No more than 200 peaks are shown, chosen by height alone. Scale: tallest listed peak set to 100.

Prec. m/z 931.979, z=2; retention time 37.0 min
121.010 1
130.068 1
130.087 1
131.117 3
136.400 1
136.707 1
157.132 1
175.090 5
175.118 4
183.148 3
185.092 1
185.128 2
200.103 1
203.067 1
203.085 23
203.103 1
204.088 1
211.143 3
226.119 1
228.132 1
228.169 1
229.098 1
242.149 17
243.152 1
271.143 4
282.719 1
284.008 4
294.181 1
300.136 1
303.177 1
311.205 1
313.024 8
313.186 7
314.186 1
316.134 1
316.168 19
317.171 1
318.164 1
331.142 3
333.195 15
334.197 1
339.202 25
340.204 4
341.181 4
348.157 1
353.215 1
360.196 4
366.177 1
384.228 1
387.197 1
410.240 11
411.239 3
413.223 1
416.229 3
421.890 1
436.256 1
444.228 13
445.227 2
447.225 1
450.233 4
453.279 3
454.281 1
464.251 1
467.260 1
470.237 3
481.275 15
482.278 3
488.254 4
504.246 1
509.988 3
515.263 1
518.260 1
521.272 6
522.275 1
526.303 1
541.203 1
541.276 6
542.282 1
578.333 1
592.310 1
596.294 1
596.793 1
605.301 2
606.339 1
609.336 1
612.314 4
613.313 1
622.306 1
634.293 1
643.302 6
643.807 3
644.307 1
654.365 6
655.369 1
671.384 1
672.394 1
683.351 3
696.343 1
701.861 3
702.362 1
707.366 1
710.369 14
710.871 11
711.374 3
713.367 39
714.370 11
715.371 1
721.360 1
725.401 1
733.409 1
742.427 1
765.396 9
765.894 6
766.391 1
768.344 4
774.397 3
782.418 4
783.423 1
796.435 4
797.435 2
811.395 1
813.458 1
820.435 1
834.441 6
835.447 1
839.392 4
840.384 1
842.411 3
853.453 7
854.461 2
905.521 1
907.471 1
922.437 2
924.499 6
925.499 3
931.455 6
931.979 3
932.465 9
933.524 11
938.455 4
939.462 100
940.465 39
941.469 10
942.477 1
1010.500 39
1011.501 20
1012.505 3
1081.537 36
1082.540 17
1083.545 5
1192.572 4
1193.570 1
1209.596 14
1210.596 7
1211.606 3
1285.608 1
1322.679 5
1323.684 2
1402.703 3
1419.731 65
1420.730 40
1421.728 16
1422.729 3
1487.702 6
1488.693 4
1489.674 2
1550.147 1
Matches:
1) MALQPLQAAPEPGAQGQR - 0.99
Molecular formula: C79H131N25O25S
Calculated monoisotopic mass: 1861.9469 Da
Intensity explained: 80%
Bond coverage: 14 of 17
From protein: Zinc transporter ZIP5 (SLC39A5, Q6ZMH5)
Location: 338-355
Taxon: Homo sapiens
Observed mass: 1861.943 Da
Peak identities:
157.132	internal AL-CO
175.090	a2
175.118	y1
183.148	internal PL-CO
185.128	internal AL
200.103	internal QA
203.085	b2
204.088	b2 M+1
211.143	internal PL
226.119	internal QP
242.149	internal LQ
243.152	internal LQ M+1
303.177	y2
313.186	internal ALQ
314.186	internal ALQ M+1
316.168	b3
317.171	b3 M+1
339.202	internal LQP
340.204	internal LQP M+1
360.196	y3
410.240	internal ALQP
411.239	internal ALQP M+1
416.229	a4
444.228	b4
445.227	b4 M+1
467.260	internal QPLQ
470.237	y9++
481.275	internal PLQAA
482.278	internal PLQAA M+1
488.254	y4
541.276	b5
542.282	b5 M+1
596.294	y12-H2O++
596.793	y12-H2O++ M+1
605.301	y12++
654.365	b6
655.369	b6 M+1
696.343	y7-NH3
701.861	y14-NH3++
702.362	y14-NH3++ M+1
710.369	y14++
710.871	y14++ M+1
711.374	y14++ M+2
713.367	y7
714.370	y7 M+1
715.371	y7 M+2
765.396	b7-NH3
774.397	y15++
782.418	b7
783.423	b7 M+1
842.411	y8
853.453	b8
854.461	b8 M+1
907.471	b9-NH3
922.437	y9-NH3
924.499	b9
925.499	b9 M+1
931.979	prec++
939.462	y9
940.465	y9 M+1
941.469	y9 M+2
942.477	y9 M+3
1010.500	y10
1011.501	y10 M+1
1012.505	y10 M+2
1081.537	y11
1082.540	y11 M+1
1083.545	y11 M+2
1192.572	y12-NH3
1193.570	y12-NH3 M+1
1209.596	y12
1210.596	y12 M+1
1211.606	y12 M+2
1322.679	y13
1323.684	y13 M+1
1402.703	y14-NH3
1419.731	y14
1420.730	y14 M+1
1421.728	y14 M+2
1422.729	y14 M+3

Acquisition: The sample originates from Homo sapiens. The method of fragmentation was HCD.